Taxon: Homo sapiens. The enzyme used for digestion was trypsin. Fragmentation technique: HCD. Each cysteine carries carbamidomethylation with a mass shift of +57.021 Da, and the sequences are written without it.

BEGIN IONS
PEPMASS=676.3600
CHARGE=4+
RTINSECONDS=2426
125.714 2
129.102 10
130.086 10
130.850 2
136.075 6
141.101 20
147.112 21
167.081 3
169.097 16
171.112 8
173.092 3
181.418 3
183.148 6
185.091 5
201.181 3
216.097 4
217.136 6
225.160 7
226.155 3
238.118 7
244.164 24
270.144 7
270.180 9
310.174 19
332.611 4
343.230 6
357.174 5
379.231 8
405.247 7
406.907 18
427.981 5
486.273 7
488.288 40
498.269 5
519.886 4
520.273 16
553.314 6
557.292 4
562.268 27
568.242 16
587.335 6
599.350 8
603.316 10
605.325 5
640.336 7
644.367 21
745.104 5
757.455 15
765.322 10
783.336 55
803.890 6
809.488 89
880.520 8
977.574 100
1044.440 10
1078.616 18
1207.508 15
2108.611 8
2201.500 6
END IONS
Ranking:
1. ASHSANSQPSATTVTAITPAPIQQPVK [85%]
Formula: C116H192N34O40; From protein: Serine/threonine-protein kinase LATS1 (LATS1, O95835); Protein's organism: Homo sapiens; Order not fixed by the main ion series: A1-N6, S7-Q8, P9-I17, P21-I22, P25-V26
Explained peaks: y1 (147.112), y3 (343.230), y5 (599.350), y7 (809.488), y7++ (405.247), y8 (880.520), y9 (977.574), y10 (1078.616), b6 (568.242), b8 (783.336), y1-H2O (129.102), y1-NH3 (130.086), b8-H2O (765.322), b17-H2O++ (803.890), int PA-CO (141.101), int PS-H2O (167.081), int PA (169.097), int AT (173.092), int PS (185.091), int SQ (216.097), int TPA (270.144), int PSAT (357.174), int PAPI (379.231), int PSATTV (557.292)